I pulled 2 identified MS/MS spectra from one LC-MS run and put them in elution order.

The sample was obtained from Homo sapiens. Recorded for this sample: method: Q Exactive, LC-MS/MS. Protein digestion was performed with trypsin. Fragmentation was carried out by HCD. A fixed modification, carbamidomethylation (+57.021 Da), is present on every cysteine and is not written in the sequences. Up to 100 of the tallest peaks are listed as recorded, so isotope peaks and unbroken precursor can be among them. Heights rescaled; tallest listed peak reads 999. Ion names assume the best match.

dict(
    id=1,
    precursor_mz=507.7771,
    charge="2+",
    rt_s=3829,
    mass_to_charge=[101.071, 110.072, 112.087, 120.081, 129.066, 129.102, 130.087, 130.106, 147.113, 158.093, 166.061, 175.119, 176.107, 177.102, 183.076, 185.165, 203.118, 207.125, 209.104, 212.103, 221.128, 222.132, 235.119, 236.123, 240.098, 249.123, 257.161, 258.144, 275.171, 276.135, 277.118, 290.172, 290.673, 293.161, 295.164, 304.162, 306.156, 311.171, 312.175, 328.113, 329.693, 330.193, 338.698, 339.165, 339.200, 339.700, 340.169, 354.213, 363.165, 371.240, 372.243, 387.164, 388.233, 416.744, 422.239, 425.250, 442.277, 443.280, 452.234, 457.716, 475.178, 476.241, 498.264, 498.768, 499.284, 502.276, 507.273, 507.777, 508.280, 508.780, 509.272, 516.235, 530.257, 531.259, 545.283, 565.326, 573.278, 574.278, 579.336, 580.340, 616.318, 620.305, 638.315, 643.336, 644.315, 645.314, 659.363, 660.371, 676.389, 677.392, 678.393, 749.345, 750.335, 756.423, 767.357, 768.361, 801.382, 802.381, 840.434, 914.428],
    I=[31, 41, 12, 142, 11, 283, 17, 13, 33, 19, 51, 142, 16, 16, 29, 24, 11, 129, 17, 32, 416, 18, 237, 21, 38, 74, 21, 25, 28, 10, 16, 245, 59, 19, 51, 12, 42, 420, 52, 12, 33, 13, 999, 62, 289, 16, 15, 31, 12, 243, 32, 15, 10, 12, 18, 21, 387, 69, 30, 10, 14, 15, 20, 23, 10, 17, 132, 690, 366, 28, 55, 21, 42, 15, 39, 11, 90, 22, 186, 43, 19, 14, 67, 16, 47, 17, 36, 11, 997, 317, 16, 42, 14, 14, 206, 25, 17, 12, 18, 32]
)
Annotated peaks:
- 338.698: y6++
- 676.389: y6+
- 507.777: p++
- 311.171: a4+
- 442.277: y4+
- 508.280: p++ iso1
- 677.392: y6+ iso1
- 339.200: y6++ iso1
- 290.172: y5++
- 371.240: y3+
- 235.119: internal PH
- 579.336: y5+
- 175.119: y1+
- 207.125: internal PH-CO
- 573.278: b6+
- 443.280: y4+ iso1
- 339.165: b4+
- 290.673: y5++ iso1
- 312.175: a4+ iso1
- 644.315: b7+
- 580.340: y5+ iso1
- 306.156: internal PHA
- 110.072: imm. H
- 545.283: a6+
- 240.098: b3+
- 659.363: y6-NH3+
- 372.243: y3+ iso1
- 212.103: a3+
- 101.071: imm. Q
- 354.213: y3-NH3+
- 183.076: b2+
- 508.780: p++ iso2
- 498.768: p-H2O++
- 574.278: b6+ iso1
- 257.161: y2-NH3+
- 236.123: internal PH iso1
- 425.250: y4-NH3+
- 616.318: a7+
- 158.093: y1-NH3+
- 840.434: b9+
- 645.314: b7+ iso1
- 502.276: internal PHAPV
- 209.104: internal HA
- 678.393: y6+ iso2
- 339.700: y6++ iso2
- 340.169: b4+ iso1
- 112.087: imm. R-NH3
- 416.744: y8++
- 660.371: y6-NH3+ iso1
- 129.066: internal AG
- 388.233: y7++
Candidate: (pyro)-QAGVPHAPVR - very high, 99%
From protein: Urocanate hydratase (UROC1, Q96N76)
Taxon: Homo sapiens

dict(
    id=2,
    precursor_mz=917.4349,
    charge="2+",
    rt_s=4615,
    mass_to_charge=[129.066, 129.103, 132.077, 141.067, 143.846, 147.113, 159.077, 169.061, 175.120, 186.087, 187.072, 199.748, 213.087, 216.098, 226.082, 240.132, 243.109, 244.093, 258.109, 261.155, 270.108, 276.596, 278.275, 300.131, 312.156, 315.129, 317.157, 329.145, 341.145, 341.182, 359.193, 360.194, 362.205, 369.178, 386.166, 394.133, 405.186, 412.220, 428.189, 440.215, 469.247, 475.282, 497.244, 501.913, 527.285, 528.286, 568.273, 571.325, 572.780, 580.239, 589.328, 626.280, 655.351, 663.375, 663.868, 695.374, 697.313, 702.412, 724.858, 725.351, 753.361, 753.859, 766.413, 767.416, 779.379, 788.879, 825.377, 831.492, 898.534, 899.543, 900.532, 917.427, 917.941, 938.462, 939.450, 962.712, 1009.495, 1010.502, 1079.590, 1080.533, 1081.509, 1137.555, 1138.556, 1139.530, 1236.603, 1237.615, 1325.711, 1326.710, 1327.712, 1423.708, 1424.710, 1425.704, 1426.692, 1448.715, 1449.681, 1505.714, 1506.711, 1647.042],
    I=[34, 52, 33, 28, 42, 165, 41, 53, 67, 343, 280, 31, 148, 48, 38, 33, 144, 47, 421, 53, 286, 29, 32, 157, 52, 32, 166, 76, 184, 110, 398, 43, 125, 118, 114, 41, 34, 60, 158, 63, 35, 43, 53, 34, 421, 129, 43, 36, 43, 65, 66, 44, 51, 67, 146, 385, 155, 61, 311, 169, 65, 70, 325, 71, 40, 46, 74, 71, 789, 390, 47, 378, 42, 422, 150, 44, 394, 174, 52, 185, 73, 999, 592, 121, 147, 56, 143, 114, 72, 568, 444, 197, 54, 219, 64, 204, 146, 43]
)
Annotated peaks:
- 1137.555: y13+
- 1138.556: y13+ iso1
- 938.462: y10+
- 258.109: b3+
- 527.285: y5+
- 359.193: y3+
- 1009.495: y11+
- 695.374: y7+
- 766.413: y8+
- 724.858: y16++
- 270.108: internal GPD
- 187.072: b2+
- 1448.715: y16+
- 1505.714: y17+
- 1080.533: y12+
- 341.145: internal AGPD
- 1010.502: y11+ iso1
- 147.113: y1+
- 697.313: b8+
- 213.087: internal PD
- 1236.603: y14+
- 1506.711: y17+ iso1
- 528.286: y5+ iso1
- 369.178: internal GPDV
- 386.166: b5+
- 341.182: y3-H2O+
- 329.145: b4+
- 825.377: b10+
- 767.416: y8+ iso1
- 753.859: y17++ iso1
- 580.239: b7-H2O+
- 753.361: y17++
- 440.215: internal PDVGA
- 412.220: y4-H2O+
- 1237.615: y14+ iso1
- 169.061: b2-H2O+
- 312.156: internal PDV
- 129.103: y1-H2O+
- 244.093: internal AGD
- 788.879: y18++
- 360.194: y3+ iso1
- 159.077: a2+
- 129.066: internal AG
- 240.132: internal APA
- 315.129: internal AAGD
Candidate: DAAAGPDVGAAGDAPAPAPN(deam)K - very high, 99%
From protein: Diacylglycerol O-acyltransferase 1 (DGAT1, O75907)
Taxon: Homo sapiens